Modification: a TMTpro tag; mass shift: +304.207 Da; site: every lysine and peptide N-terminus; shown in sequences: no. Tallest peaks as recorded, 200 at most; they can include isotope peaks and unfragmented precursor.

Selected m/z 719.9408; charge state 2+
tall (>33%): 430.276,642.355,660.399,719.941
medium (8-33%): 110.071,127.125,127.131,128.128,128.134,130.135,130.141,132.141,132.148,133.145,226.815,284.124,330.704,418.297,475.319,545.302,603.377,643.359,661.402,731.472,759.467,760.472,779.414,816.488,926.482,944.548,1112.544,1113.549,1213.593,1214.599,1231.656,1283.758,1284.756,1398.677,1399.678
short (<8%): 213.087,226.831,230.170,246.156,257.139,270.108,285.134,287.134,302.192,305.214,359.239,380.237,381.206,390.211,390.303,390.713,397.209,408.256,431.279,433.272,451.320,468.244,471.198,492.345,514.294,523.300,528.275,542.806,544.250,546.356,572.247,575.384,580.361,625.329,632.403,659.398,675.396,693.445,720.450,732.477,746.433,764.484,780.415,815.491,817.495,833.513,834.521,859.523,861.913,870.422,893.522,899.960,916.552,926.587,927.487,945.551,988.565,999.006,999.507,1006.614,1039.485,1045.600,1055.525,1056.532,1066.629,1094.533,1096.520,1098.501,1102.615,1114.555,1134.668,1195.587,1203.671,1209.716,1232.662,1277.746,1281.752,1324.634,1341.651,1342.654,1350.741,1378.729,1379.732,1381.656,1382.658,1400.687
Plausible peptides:
1. QLEALEK: 45%
2. QIEAIEK: 45%
The sequence fits with Ile and with Leu.
Precursor neutral mass: 1437.867 Da
Ion assignments under the best match: reporter ion = 127.13 | reporter ion = 127.13 | reporter ion = 128.13 | reporter ion = 128.13 | reporter ion = 130.14 | reporter ion = 130.14 | reporter ion = 132.14 | reporter ion = 132.15 | reporter ion = 133.15 | whole tag = 305.21 | b1 = 433.27 | y1 = 451.32 | b2 = 546.36 | y2 = 580.36 | b3 = 675.40 | y3 = 693.45 | prec++ = 719.94 | prec++ isotope = 720.45 | b4 = 746.43 | y4 = 764.48 | b5 = 859.52 | y5 = 893.52 | b6 = 988.57 | y6 = 1006.61
Further peaks fit a co-eluting peptide: LGQGVGQTGEFHPDALAR, 3+, precursor 719.72. Ions: y2 = 246.16 | y3 = 359.24 | y4 = 430.28 | b2 = 475.32 | y5 = 545.30 | b3 = 603.38 | y6 = 642.36 | b4 = 660.40 | b5 = 759.47 | y7 = 779.41 | b6 = 816.49 | y8 = 926.48 | b7 = 944.55 | b8 = 1045.60 | y9 = 1055.53 | b9 = 1102.62 | y10 = 1112.54 | y11 = 1213.59 | b10 = 1231.66 | y12 = 1341.65 | b11 = 1378.73 | y13 = 1398.68

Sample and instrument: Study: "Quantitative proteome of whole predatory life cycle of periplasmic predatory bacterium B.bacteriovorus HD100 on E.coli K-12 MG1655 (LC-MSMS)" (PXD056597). Sample from Bdellovibrio bacteriovorus HD100. Recorded for this sample: strain: HD100 and K-12 MG1655; material: cell pellet; genotype: wild type; medium: Ca/HEPES buffer. Protease: trypsin. The spectra were recorded on Orbitrap Fusion Lumos.